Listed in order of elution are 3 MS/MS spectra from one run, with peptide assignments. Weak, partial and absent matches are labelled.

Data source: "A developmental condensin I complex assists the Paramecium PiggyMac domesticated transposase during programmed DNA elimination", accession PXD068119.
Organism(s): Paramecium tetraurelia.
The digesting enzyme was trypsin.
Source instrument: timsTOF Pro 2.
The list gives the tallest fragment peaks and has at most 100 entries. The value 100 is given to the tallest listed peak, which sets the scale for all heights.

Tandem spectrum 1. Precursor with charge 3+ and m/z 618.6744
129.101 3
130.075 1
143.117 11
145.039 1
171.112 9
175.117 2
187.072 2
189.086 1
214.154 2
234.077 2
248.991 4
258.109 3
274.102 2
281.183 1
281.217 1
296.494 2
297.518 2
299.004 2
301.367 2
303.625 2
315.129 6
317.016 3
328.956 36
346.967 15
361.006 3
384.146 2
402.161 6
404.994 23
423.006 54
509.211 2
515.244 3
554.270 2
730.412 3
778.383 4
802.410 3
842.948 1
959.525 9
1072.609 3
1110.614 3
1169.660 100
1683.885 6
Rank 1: VASGEQLPLTQE(+57.02)QIKR
How sure: 0.35
Competing matches: anything else, 0.65
Explained peaks: 175.117 (y1), 730.412 (y5), 959.525 (y7), 1072.609 (y8), 1169.660 (y9), 1683.885 (y14), 171.112 (b2), 143.117 (a2), 187.072 (GE internal), 258.109 (EQ internal), 274.102 (SGE internal), 315.129 (QE(+57.02) internal), 402.161 (SGEQ internal)

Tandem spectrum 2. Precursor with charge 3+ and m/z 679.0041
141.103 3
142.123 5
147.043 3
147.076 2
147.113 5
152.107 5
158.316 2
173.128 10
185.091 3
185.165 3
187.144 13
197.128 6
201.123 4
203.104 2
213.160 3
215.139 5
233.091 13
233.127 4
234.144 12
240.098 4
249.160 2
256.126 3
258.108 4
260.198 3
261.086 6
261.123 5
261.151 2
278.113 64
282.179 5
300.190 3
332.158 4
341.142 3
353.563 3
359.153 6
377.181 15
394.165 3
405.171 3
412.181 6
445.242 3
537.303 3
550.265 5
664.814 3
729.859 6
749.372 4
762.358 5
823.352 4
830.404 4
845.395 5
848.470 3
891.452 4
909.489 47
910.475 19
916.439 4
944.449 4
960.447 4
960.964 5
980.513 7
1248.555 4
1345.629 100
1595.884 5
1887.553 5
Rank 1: YNVISLPDNEKIQDD(+57.02)SK
How sure: 0.35
Competing matches: YNVISLPDNEKIQD(+57.02)DSK, 0.35; anything else, 0.30
These differ only in where the modification sits.
Explained peaks, assuming the first: 147.113 (y1), 234.144 (y2), 762.358 (y6), 1248.555 (y10), 1345.629 (y11), 729.859 (y12++), 278.113 (b2), 377.181 (b3), 664.814 (y11-NH3++), 261.086 (b2-NH3), 749.372 (b13-NH3++), 173.128 (IS-CO internal), 185.165 (VI-CO internal), 201.123 (IS internal), 213.160 (VI internal), 282.179 (VIS-H2O internal), 300.190 (VIS internal)

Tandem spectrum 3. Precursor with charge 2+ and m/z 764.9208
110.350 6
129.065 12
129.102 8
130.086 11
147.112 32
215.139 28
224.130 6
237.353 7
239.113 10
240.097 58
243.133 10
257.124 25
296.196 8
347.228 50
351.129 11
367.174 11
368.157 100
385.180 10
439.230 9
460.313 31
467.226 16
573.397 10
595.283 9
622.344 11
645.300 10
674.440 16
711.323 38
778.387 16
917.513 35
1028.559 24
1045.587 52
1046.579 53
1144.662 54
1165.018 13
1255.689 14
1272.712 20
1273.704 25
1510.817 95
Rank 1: QQQVQN(+0.98)QTLLSLK
How sure: 0.60
Competing matches: QQQVQNQ(+0.98)TLLSLK, 0.40
These differ only in where the modification sits.
Explained peaks, assuming the first: 147.112 (y1), 347.228 (y3), 460.313 (y4), 573.397 (y5), 674.440 (y6), 1045.587 (y9), 1144.662 (y10), 1272.712 (y11), 257.124 (b2), 385.180 (b3), 129.102 (y1-H2O), 130.086 (y1-NH3), 1028.559 (y9-NH3), 1255.689 (y11-NH3), 239.113 (b2-H2O), 240.097 (b2-NH3), 367.174 (b3-H2O), 368.157 (b3-NH3), 467.226 (b4-NH3), 595.283 (b5-NH3), 215.139 (TL internal), 1273.704 (y11 isotope)